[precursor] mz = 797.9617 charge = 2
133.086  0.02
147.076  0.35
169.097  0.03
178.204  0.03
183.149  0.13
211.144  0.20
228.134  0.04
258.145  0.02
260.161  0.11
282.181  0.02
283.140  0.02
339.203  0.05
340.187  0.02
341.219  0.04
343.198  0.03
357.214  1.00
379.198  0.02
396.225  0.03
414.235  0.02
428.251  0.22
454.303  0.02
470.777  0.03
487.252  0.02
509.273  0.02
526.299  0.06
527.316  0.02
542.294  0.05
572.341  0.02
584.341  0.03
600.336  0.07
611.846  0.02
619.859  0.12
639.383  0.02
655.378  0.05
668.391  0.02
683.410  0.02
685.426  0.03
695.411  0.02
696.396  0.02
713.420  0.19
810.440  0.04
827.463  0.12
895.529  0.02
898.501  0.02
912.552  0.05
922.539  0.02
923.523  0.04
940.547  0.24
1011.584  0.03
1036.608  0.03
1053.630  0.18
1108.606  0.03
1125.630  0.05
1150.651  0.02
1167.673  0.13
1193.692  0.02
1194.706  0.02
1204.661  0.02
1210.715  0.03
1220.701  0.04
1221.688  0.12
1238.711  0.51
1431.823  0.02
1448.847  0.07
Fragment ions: 147.076 y1 | 169.097 int AP | 183.149 int PL-CO | 211.144 int PL | 228.134 int IN | 258.145 b2 | 260.161 y2 | 282.181 int APL | 283.140 int NAP | 339.203 y3-H2O | 340.187 y3-NH3 | 341.219 int LIN | 343.198 int TQL | 357.214 y3 | 396.225 int INAP | 414.235 b7²⁺ | 428.251 y4 | 454.303 int LINI | 470.777 b8²⁺ | 487.252 b4 | 527.316 b9²⁺ | 542.294 y5 | 572.341 a5 | 584.341 b10²⁺ | 600.336 b5 | 619.859 b11²⁺ | 655.378 y6 | 668.391 b12²⁺ | 685.426 a6 | 695.411 b6-H2O | 696.396 b6-NH3 | 713.420 b6 | 810.440 b7-NH3 | 827.463 b7 | 912.552 a8 | 922.539 b8-H2O | 923.523 b8-NH3 | 940.547 b8 | 1036.608 b9-NH3 | 1053.630 b9 | 1150.651 b10-NH3 | 1167.673 b10 | 1210.715 a11 | 1220.701 b11-H2O | 1221.688 b11-NH3 | 1238.711 b11 | 1431.823 b13-NH3 | 1448.847 b13
Candidate: KETQLINIINAPLQ - confident
Mods: none; Monoisotopic mass: 1593.9090 Da; Mass error: -0.1 ppm; Intensity explained: 92%; Cleavages seen: 11 of 13; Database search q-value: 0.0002; From protein: Uncharacterized protein (LOC112291799, A0A2K1JIX3); Position in protein: 47-60; Organism: Physcomitrium patens; Precursor neutral mass: 1593.909 Da

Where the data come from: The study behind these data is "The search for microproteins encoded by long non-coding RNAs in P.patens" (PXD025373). The origin of the sample is Physcomitrium patens. Peptidomic mass spectrometry of the moss Physcomitrella patens was used to validate translation of small open reading frames predicted in long non-coding RNAs. Sample conditions: material: gametophore; extract: endogenous peptides. Measurement was carried out with no protease digestion. Precursors were fragmented using HCD; instrument: Q Exactive HF.